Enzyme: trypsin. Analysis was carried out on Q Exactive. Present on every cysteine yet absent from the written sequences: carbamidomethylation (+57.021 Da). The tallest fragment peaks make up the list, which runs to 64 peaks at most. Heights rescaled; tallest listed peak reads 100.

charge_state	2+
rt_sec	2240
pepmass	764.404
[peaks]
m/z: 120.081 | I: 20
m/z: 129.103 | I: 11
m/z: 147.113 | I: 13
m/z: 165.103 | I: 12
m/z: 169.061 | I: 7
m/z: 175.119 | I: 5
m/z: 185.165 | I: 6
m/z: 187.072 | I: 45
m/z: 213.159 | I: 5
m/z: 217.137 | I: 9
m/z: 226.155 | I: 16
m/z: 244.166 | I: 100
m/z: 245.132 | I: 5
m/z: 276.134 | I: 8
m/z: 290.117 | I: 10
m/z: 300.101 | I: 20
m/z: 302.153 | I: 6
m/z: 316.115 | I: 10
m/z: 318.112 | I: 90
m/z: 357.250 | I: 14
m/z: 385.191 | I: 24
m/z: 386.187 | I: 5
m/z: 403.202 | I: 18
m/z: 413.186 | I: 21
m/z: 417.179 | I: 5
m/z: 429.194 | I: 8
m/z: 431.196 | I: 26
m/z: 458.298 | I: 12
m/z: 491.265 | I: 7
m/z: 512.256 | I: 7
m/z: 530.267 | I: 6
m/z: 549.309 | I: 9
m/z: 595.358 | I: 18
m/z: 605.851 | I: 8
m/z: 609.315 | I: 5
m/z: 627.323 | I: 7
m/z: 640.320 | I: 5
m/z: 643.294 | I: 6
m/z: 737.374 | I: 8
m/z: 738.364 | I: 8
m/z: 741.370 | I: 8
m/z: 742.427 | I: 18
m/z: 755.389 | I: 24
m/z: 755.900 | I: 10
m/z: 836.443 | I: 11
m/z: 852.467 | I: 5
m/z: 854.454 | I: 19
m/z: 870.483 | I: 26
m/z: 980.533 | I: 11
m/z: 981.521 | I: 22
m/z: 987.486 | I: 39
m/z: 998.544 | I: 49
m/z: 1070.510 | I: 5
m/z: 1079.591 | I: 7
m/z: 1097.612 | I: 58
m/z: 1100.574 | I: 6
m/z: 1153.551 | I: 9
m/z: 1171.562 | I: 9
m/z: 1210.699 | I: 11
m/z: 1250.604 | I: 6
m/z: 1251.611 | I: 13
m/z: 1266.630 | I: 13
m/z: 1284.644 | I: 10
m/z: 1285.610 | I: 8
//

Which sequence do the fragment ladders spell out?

Precursor m/z 764.404 at 2+ works out to 1526.793 Da neutral mass.

Reading the y ions from the C-terminus, with water plus a proton (19.018) as the start:
y1 147.113: +128.095 = K
y2 244.166: +97.053 = P
y3 357.250: +113.084 = L/I
y4 458.298: +101.048 = T
y5 595.358: +137.060 = H
y6 742.427: +147.069 = F
y7 870.483: +128.056 = Q
y8 998.544: +128.061 = Q
y9 1097.612: +99.068 = V
y10 1210.699: +113.087 = L/I
Intact peptide (MH+) less the final y ion: 317.10 = a gap that could be M + W

b ladder (N-terminus first), start = proton (1.007):
b(n) 187.072: +186.065 = a gap that could be W, or A + D, or E + G
b(n) 318.112: +131.040 = M
b(n) 431.196: +113.084 = L/I
b(n) 530.267: +99.071 = V
b(n) 1070.510: +540.243 = an unread stretch
b(n) 1171.562: +101.052 = T
b(n) 1284.644: +113.082 = L/I
Spacing between the final b ion and MH+ minus water: 225.15 = a gap that could be K + P

So far the sequence reads [186.065]MLVQQFHTLPK, with masses in place of the unread parts. Each L may be isoleucine.

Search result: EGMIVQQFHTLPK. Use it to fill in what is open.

The gap of 186.065 is EG, calculated 186.064.
Whole peptide: calculated 1526.792 Da, measured 1526.793.

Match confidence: almost certain
Peak identities:
| m/z | ion |
|---|---|
| 147.113 | y1 +K |
| 244.166 | y2 +P |
| 357.250 | y3 +L |
| 458.298 | y4 +T |
| 595.358 | y5 +H |
| 742.427 | y6 +F |
| 870.483 | y7 +Q |
| 998.544 | y8 +Q |
| 1097.612 | y9 +V |
| 549.309 | y9(2+) |
| 1210.699 | y10 +I |
| 605.851 | y10(2+) |
| 187.072 | b2 +EG |
| 318.112 | b3 +M |
| 431.196 | b4 +I |
| 530.267 | b5 +V |
| 1070.510 | b9 |
| 1171.562 | b10 +T |
| 1284.644 | b11 +L |
| 129.103 | y1-18 |
| 226.155 | y2-18 |
| 852.467 | y7-18 |
| 980.533 | y8-18 |
| 981.521 | y8-17 |
| 491.265 | y8-17(2+) |
| 169.061 | b2-18 |
| 300.101 | b3-18 |
| 413.186 | b4-18 |
| 512.256 | b5-18 |
| 1153.551 | b10-18 |
| 1266.630 | b11-18 |
| 290.117 | a3 |
| 403.202 | a4 |
| 185.165 | int. IV-28 |
| 213.159 | int. IV |
| 217.137 | int. MI-28 |
| 245.132 | int. MI |
| 276.134 | int. QF |
| 302.153 | int. GMI |
| 386.187 | int. FHT |
| 120.081 | immonium F |